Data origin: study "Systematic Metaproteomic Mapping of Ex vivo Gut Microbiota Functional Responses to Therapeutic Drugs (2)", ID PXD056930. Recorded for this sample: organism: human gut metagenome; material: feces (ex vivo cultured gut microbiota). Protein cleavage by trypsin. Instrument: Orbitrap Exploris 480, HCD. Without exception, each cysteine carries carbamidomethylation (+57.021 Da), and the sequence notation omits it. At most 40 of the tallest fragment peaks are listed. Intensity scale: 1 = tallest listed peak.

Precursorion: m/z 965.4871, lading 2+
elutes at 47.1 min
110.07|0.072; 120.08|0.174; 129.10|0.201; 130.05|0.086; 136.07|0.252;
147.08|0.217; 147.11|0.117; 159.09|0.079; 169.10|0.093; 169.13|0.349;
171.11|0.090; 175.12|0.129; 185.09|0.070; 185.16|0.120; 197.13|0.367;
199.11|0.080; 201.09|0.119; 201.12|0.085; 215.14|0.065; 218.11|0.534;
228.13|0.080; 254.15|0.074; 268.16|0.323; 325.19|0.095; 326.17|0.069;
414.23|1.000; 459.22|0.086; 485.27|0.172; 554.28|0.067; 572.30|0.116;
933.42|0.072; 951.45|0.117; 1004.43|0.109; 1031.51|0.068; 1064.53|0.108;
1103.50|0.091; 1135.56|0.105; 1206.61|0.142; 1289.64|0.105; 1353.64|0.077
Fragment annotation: y1 at 147.08; y2 at 218.11; y4 at 414.23; y5 at 485.27; b4 at 459.22; b5 at 572.30; b9 at 1004.43; b10 at 1103.50; y1-17 at 130.05; y2-17 at 201.09; b2-18 at 185.09; b5-18 at 554.28; int. AP at 169.10; int. PV-28 at 169.13; int. AV at 171.11; int. PV at 197.13; int. IT at 215.14; int. VAG at 228.13; int. APV at 268.16
Best hit: TTQQLMDDAVAGITAPVAQ
ID confidence: 90%
Modifications: none | Elemental formula: C81H136N22O30S | Calculated monoisotopic mass: 1928.9513 Da | Share of listed intensity explained: 63% | Cleavages seen: 8 of 18 | Measured neutral mass: 1928.960 Da | Residues whose order the peaks leave open: T1-Q4, M6-A9, A11-T14, P16-V17